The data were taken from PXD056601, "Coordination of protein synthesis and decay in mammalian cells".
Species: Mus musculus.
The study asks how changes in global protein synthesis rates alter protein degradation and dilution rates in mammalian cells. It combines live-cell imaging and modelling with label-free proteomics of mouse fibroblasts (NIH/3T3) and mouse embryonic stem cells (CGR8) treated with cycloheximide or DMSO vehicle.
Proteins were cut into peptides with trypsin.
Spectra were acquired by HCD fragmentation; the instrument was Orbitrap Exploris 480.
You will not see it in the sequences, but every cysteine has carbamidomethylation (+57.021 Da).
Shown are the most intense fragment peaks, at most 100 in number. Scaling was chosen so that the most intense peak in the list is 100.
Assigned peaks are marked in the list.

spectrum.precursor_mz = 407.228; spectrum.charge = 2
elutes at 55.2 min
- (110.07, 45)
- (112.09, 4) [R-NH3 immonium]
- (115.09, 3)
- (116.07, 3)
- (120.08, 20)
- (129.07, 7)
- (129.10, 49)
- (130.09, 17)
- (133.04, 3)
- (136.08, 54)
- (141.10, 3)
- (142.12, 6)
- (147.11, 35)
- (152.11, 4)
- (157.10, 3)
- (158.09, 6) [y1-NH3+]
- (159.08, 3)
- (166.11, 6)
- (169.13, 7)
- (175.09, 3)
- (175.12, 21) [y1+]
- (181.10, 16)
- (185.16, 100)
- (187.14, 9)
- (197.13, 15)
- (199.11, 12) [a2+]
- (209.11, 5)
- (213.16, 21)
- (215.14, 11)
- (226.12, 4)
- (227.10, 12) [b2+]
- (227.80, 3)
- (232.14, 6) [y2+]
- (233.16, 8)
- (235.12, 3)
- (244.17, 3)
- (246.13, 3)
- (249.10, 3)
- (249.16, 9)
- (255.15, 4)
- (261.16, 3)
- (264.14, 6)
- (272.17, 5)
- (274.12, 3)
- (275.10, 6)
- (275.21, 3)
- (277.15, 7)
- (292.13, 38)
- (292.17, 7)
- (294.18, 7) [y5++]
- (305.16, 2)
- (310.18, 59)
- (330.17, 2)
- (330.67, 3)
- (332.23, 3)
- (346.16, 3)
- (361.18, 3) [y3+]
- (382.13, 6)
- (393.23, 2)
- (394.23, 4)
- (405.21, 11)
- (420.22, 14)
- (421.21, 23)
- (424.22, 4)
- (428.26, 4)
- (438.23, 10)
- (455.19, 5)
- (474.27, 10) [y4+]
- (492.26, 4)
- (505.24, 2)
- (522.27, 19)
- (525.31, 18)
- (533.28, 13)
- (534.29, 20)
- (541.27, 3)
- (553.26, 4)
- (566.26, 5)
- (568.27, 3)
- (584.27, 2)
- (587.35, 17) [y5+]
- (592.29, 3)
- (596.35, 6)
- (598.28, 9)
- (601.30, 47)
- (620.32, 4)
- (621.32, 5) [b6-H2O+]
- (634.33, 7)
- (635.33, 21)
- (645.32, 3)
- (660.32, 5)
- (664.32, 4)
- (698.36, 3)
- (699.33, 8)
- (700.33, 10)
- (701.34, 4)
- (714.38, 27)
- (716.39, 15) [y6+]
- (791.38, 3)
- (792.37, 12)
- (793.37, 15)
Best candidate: PEILEGR (fairly high)
Mods: none; Monoisotopic mass: 812.4392 Da; Cleavages seen: 6 of 6; Protein match: S-methyl-5'-thioadenosine phosphorylase (Mtap, Q9CQ65); Position in protein: 23-29